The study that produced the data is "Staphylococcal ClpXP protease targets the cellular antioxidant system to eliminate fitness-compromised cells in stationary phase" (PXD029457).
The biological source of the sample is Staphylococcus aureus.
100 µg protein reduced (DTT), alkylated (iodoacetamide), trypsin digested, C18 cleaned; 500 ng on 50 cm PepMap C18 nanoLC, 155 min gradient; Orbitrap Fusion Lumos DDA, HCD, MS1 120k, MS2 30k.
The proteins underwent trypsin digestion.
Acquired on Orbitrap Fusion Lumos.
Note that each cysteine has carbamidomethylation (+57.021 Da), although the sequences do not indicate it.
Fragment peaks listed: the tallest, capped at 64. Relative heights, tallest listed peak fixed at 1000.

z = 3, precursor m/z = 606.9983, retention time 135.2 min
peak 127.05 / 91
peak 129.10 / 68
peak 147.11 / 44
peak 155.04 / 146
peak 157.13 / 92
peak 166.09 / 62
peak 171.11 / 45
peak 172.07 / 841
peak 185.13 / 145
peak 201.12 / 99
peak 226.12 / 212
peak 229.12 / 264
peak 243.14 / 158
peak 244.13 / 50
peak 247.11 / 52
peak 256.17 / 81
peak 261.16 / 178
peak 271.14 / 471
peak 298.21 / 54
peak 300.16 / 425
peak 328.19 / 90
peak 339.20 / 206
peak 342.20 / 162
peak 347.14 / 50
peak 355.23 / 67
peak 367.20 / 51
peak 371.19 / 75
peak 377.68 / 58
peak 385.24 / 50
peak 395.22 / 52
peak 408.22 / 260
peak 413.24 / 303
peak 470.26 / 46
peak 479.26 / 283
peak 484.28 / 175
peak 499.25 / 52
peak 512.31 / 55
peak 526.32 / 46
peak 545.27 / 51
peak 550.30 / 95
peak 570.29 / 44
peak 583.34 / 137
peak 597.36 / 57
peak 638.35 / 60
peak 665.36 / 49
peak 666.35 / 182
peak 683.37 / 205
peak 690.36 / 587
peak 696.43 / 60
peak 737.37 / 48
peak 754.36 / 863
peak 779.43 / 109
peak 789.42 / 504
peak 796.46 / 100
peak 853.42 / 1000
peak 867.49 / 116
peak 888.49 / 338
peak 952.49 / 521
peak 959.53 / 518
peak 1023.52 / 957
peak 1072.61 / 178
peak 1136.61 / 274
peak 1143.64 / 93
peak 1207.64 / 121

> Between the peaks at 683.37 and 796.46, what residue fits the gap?
The gap amounts to 113.09; the matching residue is leucine or isoleucine (L/I) at residue mass 113.08.

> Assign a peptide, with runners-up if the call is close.
1) GNVLDLAIAVVM(+15.99)GAAFNK [firm]

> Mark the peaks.
y1 = 147.11, y2 = 261.16, y3 = 408.22, y4 = 479.26, y5 = 550.30, y7 = 754.36, y7++ = 377.68, y8 = 853.42, y9 = 952.49, y10 = 1023.52, y11 = 1136.61, y12 = 1207.64, b2 = 172.07, b3 = 271.14, b5 = 499.25, b7 = 683.37, b8 = 796.46, b9 = 867.49, y1-H2O = 129.10, y2-NH3 = 244.13, y7-CH4SO = 690.36, y8-CH4SO = 789.42, y9-CH4SO = 888.49, y10-CH4SO = 959.53, y11-CH4SO = 1072.61, b2-NH3 = 155.04, b4-NH3 = 367.20, b7-H2O = 665.36, b7-NH3 = 666.35, b8-NH3 = 779.43, a3 = 243.14, int(LA-CO) = 157.13, int(AV) = 171.11, int(LA) = 185.13, int(LD-CO) = 201.12, int(LD) = 229.12, int(VM(+15.99)) = 247.11, int(AIA) = 256.17, int(LAI) = 298.21, int(DLA) = 300.16, int(VLD) = 328.19, int(LDL) = 342.20, int(M(+15.99)GAA) = 347.14, int(AIAV) = 355.23, int(LDLA) = 413.24

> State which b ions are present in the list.
b2, b3, b5, b7, b8 and b9.